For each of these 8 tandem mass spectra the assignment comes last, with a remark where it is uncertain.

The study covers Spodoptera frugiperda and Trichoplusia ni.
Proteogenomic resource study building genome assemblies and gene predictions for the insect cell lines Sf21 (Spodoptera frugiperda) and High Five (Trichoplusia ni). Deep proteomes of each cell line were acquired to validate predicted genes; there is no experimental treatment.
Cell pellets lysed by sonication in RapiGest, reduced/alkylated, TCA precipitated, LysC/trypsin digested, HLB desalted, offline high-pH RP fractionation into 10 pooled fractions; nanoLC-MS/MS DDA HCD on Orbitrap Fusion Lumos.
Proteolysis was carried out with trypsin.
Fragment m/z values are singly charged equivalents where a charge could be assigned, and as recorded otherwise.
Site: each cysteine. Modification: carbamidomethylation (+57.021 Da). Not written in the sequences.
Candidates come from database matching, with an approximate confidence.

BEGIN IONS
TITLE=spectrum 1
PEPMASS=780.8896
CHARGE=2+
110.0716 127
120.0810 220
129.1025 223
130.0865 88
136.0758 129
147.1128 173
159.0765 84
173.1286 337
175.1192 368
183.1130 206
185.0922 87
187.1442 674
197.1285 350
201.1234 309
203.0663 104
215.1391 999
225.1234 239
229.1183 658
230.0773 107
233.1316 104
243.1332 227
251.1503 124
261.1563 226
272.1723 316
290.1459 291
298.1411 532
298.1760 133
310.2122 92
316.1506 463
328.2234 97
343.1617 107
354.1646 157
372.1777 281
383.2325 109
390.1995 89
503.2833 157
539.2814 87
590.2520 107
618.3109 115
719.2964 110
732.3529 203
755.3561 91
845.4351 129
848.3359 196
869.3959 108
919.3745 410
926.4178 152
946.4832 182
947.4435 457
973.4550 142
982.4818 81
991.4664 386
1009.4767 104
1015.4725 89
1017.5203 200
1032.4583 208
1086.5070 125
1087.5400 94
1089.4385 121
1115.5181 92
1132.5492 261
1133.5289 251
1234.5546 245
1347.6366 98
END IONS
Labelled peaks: y1 +K = 147.1128, y2 +N = 261.1563, y3 +E = 390.1995, y4 +L = 503.2833, y5 +D = 618.3109, y6 +N = 732.3529, y7 +L = 845.4351, y8 +T = 946.4832, y9 +A = 1017.5203, y10 +N(deam) = 1132.5492, b2 +ID = 229.1183, b3 +S = 316.1506, y1-H2O = 129.1025, y1-NH3 = 130.0865, y10-NH3 = 1115.5181, b3-H2O = 298.1411, a2 = 201.1234, int(LND) = 343.1617
Proposed sequence: IDSLN(deam)ATLNDLENK
Posterior probability: 0.99

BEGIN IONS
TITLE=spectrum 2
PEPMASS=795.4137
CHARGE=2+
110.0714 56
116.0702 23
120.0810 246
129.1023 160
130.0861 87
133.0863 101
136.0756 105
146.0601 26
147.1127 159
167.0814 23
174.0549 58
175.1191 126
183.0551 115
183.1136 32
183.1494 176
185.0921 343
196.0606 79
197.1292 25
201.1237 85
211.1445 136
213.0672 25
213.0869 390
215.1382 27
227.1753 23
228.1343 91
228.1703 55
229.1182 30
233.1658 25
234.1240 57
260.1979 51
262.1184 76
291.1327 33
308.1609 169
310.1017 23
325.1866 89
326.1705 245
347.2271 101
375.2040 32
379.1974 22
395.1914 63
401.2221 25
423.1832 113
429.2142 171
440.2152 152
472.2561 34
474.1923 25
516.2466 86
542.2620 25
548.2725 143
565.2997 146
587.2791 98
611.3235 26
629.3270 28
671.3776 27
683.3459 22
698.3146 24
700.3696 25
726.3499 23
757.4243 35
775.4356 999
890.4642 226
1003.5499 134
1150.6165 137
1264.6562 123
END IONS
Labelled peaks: y1 +K = 147.1127, y2 +L = 260.1979, y3 +S = 347.2271, y4 +W(diox) = 565.2997, y6 +PL = 775.4356, y7 +D = 890.4642, y8 +L = 1003.5499, y9 +F = 1150.6165, y10 +N = 1264.6562, b2 +DP = 213.0869, b3 +L = 326.1705, b4 +N = 440.2152, b5 +F = 587.2791, b6 +L = 700.3696, y1-H2O = 129.1023, y1-NH3 = 130.0861, y4-NH3 = 548.2725, y6-H2O = 757.4243, b3-H2O = 308.1609, b4-NH3 = 423.1832, b6-NH3 = 683.3459, a2 = 185.0921, int(SL-H2O) = 183.1136, int(PL-CO) = 183.1494, int(SL) = 201.1237, int(PL) = 211.1445, int(LN) = 228.1343, int(LD) = 229.1182, int(NF-CO) = 234.1240, int(NF) = 262.1184, int(PLN) = 325.1866, int(LNF) = 375.2040, int(PLW(diox)) = 429.2142, int(PLNF) = 472.2561, int(PLW(diox)S) = 516.2466, int(PLW(diox)SL) = 629.3270, F immonium = 120.0810
Proposed sequence: DPLNFLDPLW(diox)SLK
Posterior probability: 0.90

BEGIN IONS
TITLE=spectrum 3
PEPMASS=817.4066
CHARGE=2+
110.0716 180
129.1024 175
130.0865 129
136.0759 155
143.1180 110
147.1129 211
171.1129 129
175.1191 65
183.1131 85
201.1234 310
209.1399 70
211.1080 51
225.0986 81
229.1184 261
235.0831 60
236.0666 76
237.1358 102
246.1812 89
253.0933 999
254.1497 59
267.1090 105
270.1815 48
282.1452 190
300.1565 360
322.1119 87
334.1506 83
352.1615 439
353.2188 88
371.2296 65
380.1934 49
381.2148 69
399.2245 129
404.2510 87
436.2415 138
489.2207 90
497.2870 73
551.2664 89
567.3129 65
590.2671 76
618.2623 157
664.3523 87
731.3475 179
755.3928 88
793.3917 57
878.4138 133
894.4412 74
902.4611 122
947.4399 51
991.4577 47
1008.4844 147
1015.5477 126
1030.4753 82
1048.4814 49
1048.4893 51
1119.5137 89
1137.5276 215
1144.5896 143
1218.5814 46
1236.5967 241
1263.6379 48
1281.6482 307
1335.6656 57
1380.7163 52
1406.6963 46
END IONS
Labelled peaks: y1 +K = 147.1129, y2 +V = 246.1812, y4 +GT = 404.2510, y5 +Y = 567.3129, y7 +ST = 755.3928, y8 +F = 902.4611, y9 +I = 1015.5477, y10 +E = 1144.5896, y11 +H = 1281.6482, y12 +V = 1380.7163, b2 +DH = 253.0933, b3 +V = 352.1615, b4 +H = 489.2207, b5 +E = 618.2623, b6 +I = 731.3475, b7 +F = 878.4138, y1-H2O = 129.1024, y1-NH3 = 130.0865, y11-H2O = 1263.6379, b2-H2O = 235.0831, b3-H2O = 334.1506, b8-H2O = 947.4399, b9-H2O = 1048.4814, a2 = 225.0986, a5 = 590.2671, int(TV-H2O) = 183.1131, int(TV) = 201.1234, int(HV-CO) = 209.1399, int(HV) = 237.1358, int(HE) = 267.1090, int(HEI) = 380.1934, H immonium = 110.0716, Y immonium = 136.0759
Proposed sequence: DHVHEIFSTYGTVK selected as M+1
Posterior probability: 0.99

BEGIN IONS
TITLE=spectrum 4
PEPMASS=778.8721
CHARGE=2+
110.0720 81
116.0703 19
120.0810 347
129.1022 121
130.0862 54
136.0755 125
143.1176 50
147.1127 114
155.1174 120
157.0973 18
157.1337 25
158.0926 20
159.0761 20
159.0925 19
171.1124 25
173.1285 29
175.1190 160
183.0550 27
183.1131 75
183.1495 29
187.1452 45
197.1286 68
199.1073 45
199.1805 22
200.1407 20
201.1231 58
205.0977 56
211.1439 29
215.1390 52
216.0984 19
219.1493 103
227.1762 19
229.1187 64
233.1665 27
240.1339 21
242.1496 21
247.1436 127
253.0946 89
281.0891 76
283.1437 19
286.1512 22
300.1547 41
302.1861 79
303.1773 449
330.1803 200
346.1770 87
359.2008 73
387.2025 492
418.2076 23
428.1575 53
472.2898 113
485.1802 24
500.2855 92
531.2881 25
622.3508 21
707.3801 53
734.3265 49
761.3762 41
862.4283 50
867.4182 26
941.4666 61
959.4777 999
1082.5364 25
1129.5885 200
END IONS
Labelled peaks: y1 +R = 175.1190, y2 +Q = 303.1773, y3 +D = 418.2076, y4 +L = 531.2881, y6 +TE = 761.3762, y7 +T = 862.4283, y8 +P = 959.4777, y10 +GL = 1129.5885, b2 +S(ph)I = 281.0891, b3 +F = 428.1575, b4 +G = 485.1802, y1-NH3 = 158.0926, y2-NH3 = 286.1512, y8-H2O = 941.4666, b2-H3PO4 = 183.1131, b3-H3PO4 = 330.1803, b4-H3PO4 = 387.2025, b5-H3PO4 = 500.2855, a2 = 253.0946, int(GL-CO) = 143.1176, int(GL) = 171.1124, int(LP-CO) = 183.1495, int(PT) = 199.1073, int(LD-CO) = 201.1231, int(FG) = 205.0977, int(LP) = 211.1439, int(LD) = 229.1187, int(PTT) = 300.1547, F immonium = 120.0810
Proposed sequence: S(ph)IFGLPTTELDQR
Posterior probability: 0.98

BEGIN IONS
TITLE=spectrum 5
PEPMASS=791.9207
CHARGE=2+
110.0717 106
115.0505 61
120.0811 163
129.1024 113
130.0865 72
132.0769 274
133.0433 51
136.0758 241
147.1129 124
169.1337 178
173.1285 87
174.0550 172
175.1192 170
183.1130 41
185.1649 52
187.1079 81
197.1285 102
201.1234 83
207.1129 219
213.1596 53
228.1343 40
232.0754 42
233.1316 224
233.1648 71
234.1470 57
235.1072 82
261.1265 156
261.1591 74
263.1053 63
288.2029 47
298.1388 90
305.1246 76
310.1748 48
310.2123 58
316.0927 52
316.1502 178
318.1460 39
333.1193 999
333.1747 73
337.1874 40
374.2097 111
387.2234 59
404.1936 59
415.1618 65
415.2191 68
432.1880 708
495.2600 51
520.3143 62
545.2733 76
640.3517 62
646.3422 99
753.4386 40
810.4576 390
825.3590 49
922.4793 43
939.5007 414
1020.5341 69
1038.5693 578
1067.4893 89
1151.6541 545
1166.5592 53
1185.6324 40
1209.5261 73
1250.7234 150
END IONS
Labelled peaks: y1 +R = 175.1192, y2 +L = 288.2029, y5 +NTH = 640.3517, y6 +L = 753.4386, y7 +G = 810.4576, y8 +E = 939.5007, y9 +V = 1038.5693, y10 +I = 1151.6541, y11 +V = 1250.7234, b2 +NW(diox) = 333.1193, b3 +V = 432.1880, b4 +I = 545.2733, y8-NH3 = 922.4793, b2-NH3 = 316.0927, b3-NH3 = 415.1618, a2 = 305.1246, a3 = 404.1936, int(VI-CO) = 185.1649, int(VI) = 213.1596, int(LN) = 228.1343, int(W(diox)V) = 318.1460, H immonium = 110.0717
Proposed sequence: NW(diox)VIVEGLNTHLR
Posterior probability: 0.90

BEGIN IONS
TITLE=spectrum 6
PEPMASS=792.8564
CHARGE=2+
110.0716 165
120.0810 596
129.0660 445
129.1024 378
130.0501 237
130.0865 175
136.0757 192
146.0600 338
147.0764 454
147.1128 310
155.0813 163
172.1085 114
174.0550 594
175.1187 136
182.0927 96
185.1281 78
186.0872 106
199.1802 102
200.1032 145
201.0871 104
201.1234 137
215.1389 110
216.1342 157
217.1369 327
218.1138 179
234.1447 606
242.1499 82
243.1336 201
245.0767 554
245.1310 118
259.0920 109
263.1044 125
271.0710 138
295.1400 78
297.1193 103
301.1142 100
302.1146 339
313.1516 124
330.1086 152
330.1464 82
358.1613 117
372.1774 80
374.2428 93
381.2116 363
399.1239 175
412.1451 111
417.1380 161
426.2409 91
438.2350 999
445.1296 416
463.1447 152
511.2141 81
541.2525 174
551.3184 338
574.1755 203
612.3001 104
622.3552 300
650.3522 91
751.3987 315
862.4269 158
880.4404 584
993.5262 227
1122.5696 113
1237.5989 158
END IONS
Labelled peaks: y1 +K = 147.1128, y2 +S = 234.1447, y3 +F = 381.2116, y4 +G = 438.2350, y5 +I = 551.3184, y6 +A = 622.3552, y7 +E = 751.3987, y8 +E = 880.4404, y9 +L = 993.5262, y10 +E = 1122.5696, y11 +D = 1237.5989, b3 +EW(diox)D = 463.1447, y1-H2O = 129.1024, y1-NH3 = 130.0865, y2-H2O = 216.1342, y8-H2O = 862.4269, b2-H2O = 330.1086, b4-H2O = 574.1755, int(AI) = 185.1281, int(EA) = 201.0871, int(EL-CO) = 215.1389, int(AIG) = 242.1499, int(EL) = 243.1336, int(DE) = 245.0767, int(EE) = 259.0920, int(DEL) = 358.1613, int(ELE) = 372.1774, F immonium = 120.0810
Proposed sequence: EW(diox)DELEEAIGFSK
Posterior probability: 0.90

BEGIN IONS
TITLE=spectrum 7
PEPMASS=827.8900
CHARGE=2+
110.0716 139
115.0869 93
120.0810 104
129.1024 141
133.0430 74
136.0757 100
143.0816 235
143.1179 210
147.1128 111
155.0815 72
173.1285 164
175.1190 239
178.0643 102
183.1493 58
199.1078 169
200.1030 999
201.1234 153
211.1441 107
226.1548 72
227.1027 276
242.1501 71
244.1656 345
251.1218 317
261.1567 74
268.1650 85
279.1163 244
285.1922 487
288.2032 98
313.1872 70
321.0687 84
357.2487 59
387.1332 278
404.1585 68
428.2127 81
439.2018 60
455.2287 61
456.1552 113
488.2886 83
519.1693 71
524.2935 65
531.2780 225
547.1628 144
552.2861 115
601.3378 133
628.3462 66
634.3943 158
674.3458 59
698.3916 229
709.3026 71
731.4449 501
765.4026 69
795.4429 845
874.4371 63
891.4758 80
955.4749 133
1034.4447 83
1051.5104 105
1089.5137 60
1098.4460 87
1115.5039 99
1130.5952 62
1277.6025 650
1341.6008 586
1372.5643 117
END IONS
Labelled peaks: y1 +K = 147.1128, y2 +P = 244.1656, y3 +L = 357.2487, y5 +PM(ox) = 601.3378, y6 +P = 698.3916, y7 +P = 795.4429, y8 +C = 955.4749, y9 +C = 1115.5039, y11 +PE = 1341.6008, b2 +AA = 143.0816, b3 +G = 200.1030, b4 +L = 313.1872, y1-H2O = 129.1024, y2-H2O = 226.1548, y6-CH4SO = 634.3943, y7-CH4SO = 731.4449, y8-CH4SO = 891.4758, y9-CH4SO = 1051.5104, y11-CH4SO = 1277.6025, a2 = 115.0869, a4 = 285.1922, int(AGL) = 242.1501, int(GLP) = 268.1650, int(PEC) = 387.1332, int(PPPM(ox)) = 439.2018, int(PPM(ox)L) = 455.2287, int(PECC) = 547.1628, int(PPPM(ox)L) = 552.2861, C(cam) immonium = 133.0430
Proposed sequence: AAGLPECCPPPM(ox)LPK selected as M+1
Posterior probability: 0.70
Other candidates: AAGLPECCPPP(ox)MLPK selected as M+1 [0.20]
Localization is not certain.

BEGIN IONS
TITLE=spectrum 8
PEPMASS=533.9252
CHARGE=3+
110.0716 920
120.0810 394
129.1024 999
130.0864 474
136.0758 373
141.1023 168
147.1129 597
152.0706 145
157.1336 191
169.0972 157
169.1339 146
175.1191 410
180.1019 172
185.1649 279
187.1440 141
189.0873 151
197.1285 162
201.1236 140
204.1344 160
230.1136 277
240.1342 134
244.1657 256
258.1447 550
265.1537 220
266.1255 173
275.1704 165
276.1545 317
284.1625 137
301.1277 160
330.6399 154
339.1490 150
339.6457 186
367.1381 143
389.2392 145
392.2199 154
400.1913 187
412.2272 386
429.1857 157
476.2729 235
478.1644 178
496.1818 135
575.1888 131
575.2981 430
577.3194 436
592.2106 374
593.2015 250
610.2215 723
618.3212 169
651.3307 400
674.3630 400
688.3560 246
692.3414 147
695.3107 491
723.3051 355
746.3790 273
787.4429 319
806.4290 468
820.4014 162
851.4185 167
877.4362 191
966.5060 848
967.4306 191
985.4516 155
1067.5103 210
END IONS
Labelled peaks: y1 +K = 147.1129, y2 +E = 276.1545, y3 +I = 389.2392, y4 +S = 476.2729, y5 +T = 577.3194, y7 +TQ = 806.4290, b4 = 496.1818, b5 +N = 610.2215, b6 +I = 723.3051, y1-H2O = 129.1024, y1-NH3 = 130.0864, y2-H2O = 258.1447, y6-NH3 = 688.3560, b4-H2O = 478.1644, b5-H2O = 592.2106, a6 = 695.3107, int(NHN(deam)) = 367.1381, H immonium = 110.0716
Proposed sequence: ENHN(deam)NIATQTSIEK
Posterior probability: 0.50
Other candidates: EN(deam)HNNIATQTSIEK [0.40]; ENHNN(deam)IATQTSIEK [0.05]
Localization is not certain.